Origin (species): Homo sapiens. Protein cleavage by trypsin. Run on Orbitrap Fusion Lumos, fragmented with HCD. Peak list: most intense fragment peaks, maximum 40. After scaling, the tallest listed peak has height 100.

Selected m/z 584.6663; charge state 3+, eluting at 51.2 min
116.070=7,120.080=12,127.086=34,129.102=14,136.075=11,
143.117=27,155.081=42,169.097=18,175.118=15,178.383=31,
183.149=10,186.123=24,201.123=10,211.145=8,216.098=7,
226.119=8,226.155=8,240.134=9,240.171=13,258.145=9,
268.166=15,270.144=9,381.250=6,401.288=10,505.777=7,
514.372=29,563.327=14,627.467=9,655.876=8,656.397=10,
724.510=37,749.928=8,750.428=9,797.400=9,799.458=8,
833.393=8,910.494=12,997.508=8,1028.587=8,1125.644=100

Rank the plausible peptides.
1) GPVSTK[Carbamidomethyl]PGSC[Carbamidomethyl]PIILIR (90%)

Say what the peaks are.
175.118	y1 +R
401.288	y3 +LI
514.372	y4 +I
627.467	y5 +I
724.510	y6 +P
1028.587	y9 +GSC[Carbamidomethyl]
1125.644	y10 +P
563.327	y10++
655.876	y11++ +K[Carbamidomethyl]
749.928	y13++ +ST
799.458	y14++ +V
155.081	b2 +GP
127.086	a2
226.155	a3
183.149	int. PI-CO
211.145	int. PI
750.428	y13++ isotope

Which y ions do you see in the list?
y1, y3, y4, y5, y6, y9, y10, y11, y13 and y14.

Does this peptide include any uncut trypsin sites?
No.

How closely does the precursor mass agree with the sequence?
Calculated m/z 584.6661 implies an error of +0.4 ppm.